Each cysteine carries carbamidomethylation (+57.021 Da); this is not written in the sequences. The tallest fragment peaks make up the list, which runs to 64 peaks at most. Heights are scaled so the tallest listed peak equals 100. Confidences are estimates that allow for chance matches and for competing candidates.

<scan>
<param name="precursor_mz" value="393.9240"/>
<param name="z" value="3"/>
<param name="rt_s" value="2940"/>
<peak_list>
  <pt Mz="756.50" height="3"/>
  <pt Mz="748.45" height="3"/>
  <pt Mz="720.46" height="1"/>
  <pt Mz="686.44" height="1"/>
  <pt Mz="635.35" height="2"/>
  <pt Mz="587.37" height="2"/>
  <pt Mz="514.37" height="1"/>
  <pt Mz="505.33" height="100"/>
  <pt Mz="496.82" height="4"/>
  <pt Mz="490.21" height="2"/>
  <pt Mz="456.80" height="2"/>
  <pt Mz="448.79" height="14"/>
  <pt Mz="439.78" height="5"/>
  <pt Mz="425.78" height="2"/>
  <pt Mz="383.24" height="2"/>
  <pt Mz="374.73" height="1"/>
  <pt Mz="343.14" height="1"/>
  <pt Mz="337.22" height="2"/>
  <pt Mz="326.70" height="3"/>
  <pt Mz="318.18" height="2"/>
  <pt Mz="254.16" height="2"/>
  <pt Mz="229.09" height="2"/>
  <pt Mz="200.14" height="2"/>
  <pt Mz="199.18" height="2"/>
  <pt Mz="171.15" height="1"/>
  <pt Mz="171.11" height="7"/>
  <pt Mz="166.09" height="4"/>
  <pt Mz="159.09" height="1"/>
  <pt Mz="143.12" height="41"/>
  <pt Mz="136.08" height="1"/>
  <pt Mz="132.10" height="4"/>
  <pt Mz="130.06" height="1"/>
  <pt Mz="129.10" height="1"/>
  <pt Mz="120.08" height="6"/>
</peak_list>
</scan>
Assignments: 132.10 -> y1 +L | 514.37 -> y4 +RIL | 756.50 -> y6 +LE | 456.80 -> y7^2 +R | 505.33 -> y8^2 +P | 337.22 -> y8^3 | 171.11 -> b2 +GI | 496.82 -> y8-17^2 | 143.12 -> a2 | 254.16 -> int. PR
Proposed peptide: GIPRLERILL [very high]
Mods: none | Elemental formula: C54H98N16O13 | Theoretical neutral mass: 1178.7499 Da | Matched intensity: 73% | Source protein: General transcription factor II-I (GTF2I, P78347) | Position in protein: 415-424 | Organism: Homo sapiens | Residues the ladder does not order: G1-I2, L5-E6, R7-L9

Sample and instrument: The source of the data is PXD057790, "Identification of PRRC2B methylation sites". Sample source (organism): Homo sapiens. The sample: strain: HEK 293T; extract: chymotrypsin digest. Digested with chymotrypsin. Instrument used: Q Exactive. Fragmentation used: HCD.